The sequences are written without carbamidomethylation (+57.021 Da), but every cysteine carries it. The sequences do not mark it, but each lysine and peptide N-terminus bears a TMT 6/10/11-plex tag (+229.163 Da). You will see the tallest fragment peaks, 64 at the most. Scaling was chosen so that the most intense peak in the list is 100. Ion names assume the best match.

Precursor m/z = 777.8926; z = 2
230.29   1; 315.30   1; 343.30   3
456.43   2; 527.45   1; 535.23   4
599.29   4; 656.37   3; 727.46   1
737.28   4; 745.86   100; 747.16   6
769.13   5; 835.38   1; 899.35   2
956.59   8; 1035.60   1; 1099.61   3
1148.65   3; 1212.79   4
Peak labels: 599.29: y4 | 1099.61: y9 | 343.30: b1 | 456.43: b2 | 527.45: b3 | 656.37: b4 | 727.46: b5 | 956.59: b7 | 315.30: a1 | 769.13: prec-H2O++
Best hit: IIAEANDM(+15.99)YNR
Match probability: 0.99
Alternative assignments: none found
Molecular formula: C63[13C]4H108N17[15N]O22S; Cleavages seen: 6 of 10; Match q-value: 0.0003; Protein: YgeY family selenium metabolism-linked hydrolase (PAPYR_7431, A0ABQ8UGZ3); Organism: Paratrimastix pyriformis; Observed mass: 1553.771 Da; Order not shown by the fragments: N6-D7, M8-R11

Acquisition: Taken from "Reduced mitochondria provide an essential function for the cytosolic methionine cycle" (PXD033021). In terms of species, the sample is from Paratrimastix pyriformis. Sample details: material: cells; tmt channels: differential centrifugation subcellular fractions (LOPIT). Protease used: trypsin. Instrument: Orbitrap Fusion (fragmentation by CID). Fragment m/z values are accurate only to about 0.5.